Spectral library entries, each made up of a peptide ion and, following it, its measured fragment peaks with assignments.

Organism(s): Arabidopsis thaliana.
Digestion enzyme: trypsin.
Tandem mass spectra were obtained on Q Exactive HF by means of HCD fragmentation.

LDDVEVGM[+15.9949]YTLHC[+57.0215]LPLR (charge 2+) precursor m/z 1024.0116
129.102:97
147.113:104
175.119:299 <y1+>
187.108:92 <internal-DV-CO>
215.102:93 <internal-DV>
229.118:166 <b2+>
283.103:200
301.114:479
301.960:174
330.130:92 <internal-DDV>
344.145:830 <b3+>
385.255:700 <y3+>
386.204:141
414.197:110
415.217:278 <a4+>
443.213:261 <b4+>
459.171:240 <internal-DDVE>
473.187:100
498.340:287 <y4+>
544.264:123 <a5+>
546.293:123
554.247:104 <b5-H2O+>
558.238:125
572.256:412 <b5+>
658.371:413 <y5+>
659.363:86
671.326:156 <b6+>
688.839:137 <y11++>
706.375:423 <y12-CH4SO++>
738.380:229 <y12++>
768.385:159
768.882:380
795.428:537 <y6+>
802.897:136 <y13++>
852.445:150 <y14++>
908.515:238 <y7+>
909.947:140 <y15++>
958.457:89 <y16-H2O++>
966.474:307
967.455:134 <y16++>
974.985:147
975.478:999
992.004:855 <p-CH4SO++>
1009.566:287 <y8+>
1010.557:82
1014.994:86 <p-H2O++>
1015.500:143 <p-NH3++>
1162.553:126
1163.553:193
1172.625:295 <y9+>
1244.578:88
1312.686:520 <y11-CH4SO+>
1319.659:99 <y10+>
1326.619:95
1376.682:624 <y11+>
1389.648:150 <b12+>
1411.761:134
1475.745:160 <y12+>
1476.725:117
1535.771:165
1536.759:338
1540.801:93 <y13-CH4SO+>
1604.783:94 <y13+>
1662.742:98 <b14+>
Certainty: fairly high

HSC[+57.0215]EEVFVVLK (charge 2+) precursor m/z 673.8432
102.055:56 <E immonium>
110.072:517 <H immonium>
120.081:201 <F immonium>
129.066:53
129.102:999 <y1-H2O+>
130.086:117 <y1-NH3+>
136.076:123
147.077:141
147.113:297 <y1+>
157.061:59
159.113:51
169.134:65
175.072:192
185.165:158
187.108:74
199.180:67
201.123:45
213.159:76
217.137:77
225.098:274 <b2+>
228.171:137
230.150:87
242.185:57 <y2-H2O+>
245.132:58
247.075:139
256.129:679
260.197:303 <y2+>
274.140:329
294.148:233
301.952:42
346.142:96
359.267:133 <y3+>
360.158:254
387.223:87
431.232:70
445.179:81 <b7++>
458.330:45 <y4+>
459.227:82
494.713:87 <b8++>
510.225:51
611.279:54
642.771:56
664.837:276 <p-H2O++>
692.811:62
742.284:147 <b6+>
750.324:65
783.849:52
815.844:137
840.392:54
840.880:58
863.289:52
864.308:51
872.386:89
872.882:119
889.350:212 <b7+>
970.410:46 <b8-H2O+>
988.418:249 <b8+>
1087.487:180 <b9+>
1092.449:162
1093.448:211
1122.583:118 <y9+>
1156.449:189
1157.449:276
1209.623:168 <y10+>
Certainty: high

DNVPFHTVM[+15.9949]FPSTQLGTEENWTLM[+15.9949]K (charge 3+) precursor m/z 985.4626
109.499:897
109.508:312
109.611:133
109.619:82
120.081:250 <F immonium>
130.087:71 <y1-NH3+>
147.112:81 <y1+>
175.119:103
209.568:77
209.598:351
209.618:118
230.077:976 <b2+>
230.114:131 <internal-TQ>
244.165:111
250.118:87
268.128:78
294.148:334 <y2+>
301.151:72 <a3+>
302.104:130
329.146:238 <b3+>
361.217:85
396.191:102 <y6-NH3++>
407.231:315 <y3+>
414.198:381 <internal-PSTQ>
490.264:655 <y4-H2O+>
508.280:439 <y4+>
527.282:81 <internal-PSTQL>
529.245:286 <b9++>
602.772:84 <b10++>
651.305:109 <b11++>
694.355:121 <y5+>
729.351:73
730.387:410
798.406:96
808.391:120 <y6+>
809.376:78 <b14++>
811.385:71 <b7+>
815.420:336
865.914:90 <b15++>
873.454:73
876.422:250
888.438:229
888.933:423
910.443:253 <b8+>
913.437:101
937.440:316 <y7+>
938.456:79
942.976:416
968.504:259
977.508:80
1041.490:77
1057.479:510 <b9+>
1060.497:74
1066.498:227 <y8+>
1160.556:284 <y10-CH4SO+>
1167.532:255 <y9+>
1176.563:197
1188.550:226
1189.535:197
1204.543:675 <b10+>
1224.560:999 <y10+>
1273.642:89 <y11-CH4SO+>
1337.639:252 <y11+>
1338.618:74
Certainty: high

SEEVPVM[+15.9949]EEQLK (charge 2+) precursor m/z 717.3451
102.056:22 <E immonium>
109.940:38
109.949:11
126.055:21
129.102:26 <y1-H2O+>
147.113:32 <y1+>
154.050:20
169.133:38 <internal-VP-CO>
171.076:32
183.112:42
189.087:212 <a2+>
197.128:20 <internal-VP>
199.071:24 <b2-H2O+>
201.123:64 <internal-EV-CO>
214.118:28
217.082:626 <b2+>
217.099:14
229.119:45 <internal-EV>
259.091:20 <internal-EE>
302.086:30
318.129:37 <a3+>
328.115:58 <b3-H2O+>
344.163:30 <internal-PVM[+15.9949]>
346.124:999 <b3+>
358.162:10 <internal-EEV>
388.254:20 <y3+>
399.188:19
417.198:104 <a4+>
427.181:39 <b4-H2O+>
445.193:137 <b4+>
463.254:39 <y8-CH4SO++>
495.252:362 <y8++>
517.298:22 <y4+>
544.787:57 <y9++>
602.249:26 <internal-PVM[+15.9949]EE>
646.342:36 <y5+>
707.839:11
730.303:38 <internal-PVM[+15.9949]EEQ>
793.377:57 <y6+>
843.389:49
892.447:33 <y7+>
925.499:310 <y8-CH4SO+>
957.373:19
971.478:19 <y8-H2O+>
989.497:943 <y8+>
1024.576:12
1088.568:64 <y9+>
1120.416:16
1217.593:37
Certainty: high